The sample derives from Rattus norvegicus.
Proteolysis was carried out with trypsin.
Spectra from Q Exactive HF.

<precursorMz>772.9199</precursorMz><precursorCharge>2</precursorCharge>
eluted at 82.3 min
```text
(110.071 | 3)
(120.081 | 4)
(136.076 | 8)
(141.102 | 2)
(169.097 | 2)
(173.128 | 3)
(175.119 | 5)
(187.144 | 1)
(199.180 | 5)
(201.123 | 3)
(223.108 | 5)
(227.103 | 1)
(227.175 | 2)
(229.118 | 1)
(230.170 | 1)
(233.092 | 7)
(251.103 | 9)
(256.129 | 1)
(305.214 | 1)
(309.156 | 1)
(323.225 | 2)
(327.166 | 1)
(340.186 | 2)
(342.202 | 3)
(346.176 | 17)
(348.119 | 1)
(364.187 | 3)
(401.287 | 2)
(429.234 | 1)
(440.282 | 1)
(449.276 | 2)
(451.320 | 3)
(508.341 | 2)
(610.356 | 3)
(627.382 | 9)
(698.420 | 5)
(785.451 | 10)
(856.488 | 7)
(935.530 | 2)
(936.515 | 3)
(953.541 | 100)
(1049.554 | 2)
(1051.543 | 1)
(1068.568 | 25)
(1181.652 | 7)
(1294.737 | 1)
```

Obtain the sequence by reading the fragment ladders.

Precursor record: m/z 772.9199 | charge 2+ | neutral mass 1543.825 Da.

y ions: C-terminus first, starting mass water plus a proton (19.018):
y1 175.119: +156.101 = R
y3 401.287: +226.168 = possibly L/I + L/I
y5 627.382: +226.095 = a gap (could be E + P, in either order)
y6 698.420: +71.038 = A
y7 785.451: +87.031 = S
y8 856.488: +71.037 = A
y9 953.541: +97.053 = P
y10 1068.568: +115.027 = D
y11 1181.652: +113.084 = L/I
y12 1294.737: +113.085 = L/I
From the last y ion to the intact peptide (MH+): 250.10 = a gap (could be S + Y, in either order)

b ions in order from the N-terminus, measured from a proton (1.007):
b2 251.103: +250.096 = a gap (could be S + Y, in either order)
b3 364.187: +113.084 = L/I

Together the steps give {250.096}LLDPASA{226.095}{226.168}R, with each open stretch written as its mass. L is written for L/I.

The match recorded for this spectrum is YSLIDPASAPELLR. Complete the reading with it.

250.096 = YS (calculated 250.095)
226.095 = PE (calculated 226.095)
226.168 = LL (calculated 226.168)
Calculated mass 1543.825 Da; observed 1543.825 Da.

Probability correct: 99%
Annotated peaks:
y1+: 175.119
y3+: 401.287
y5+: 627.382
y6+: 698.420
y7+: 785.451
y8+: 856.488
y9+: 953.541
y10+: 1068.568
y11+: 1181.652
y12+: 1294.737
b2+: 251.103
b3+: 364.187
y5-NH3+: 610.356
y9-H2O+: 935.530
y9-NH3+: 936.515
y10-NH3+: 1051.543
b2-H2O+: 233.092
b3-H2O+: 346.176
a2+: 223.108
internal-PA-CO: 141.102
internal-PA: 169.097
internal-SL-CO: 173.128
internal-LI-CO: 199.180
internal-SL: 201.123
internal-PE: 227.103
internal-LI: 227.175
internal-ID: 229.118
internal-PAS: 256.129
internal-PASA: 327.166
internal-PEL: 340.186
internal-LID: 342.202
internal-SLID: 429.234
immonium Y: 136.076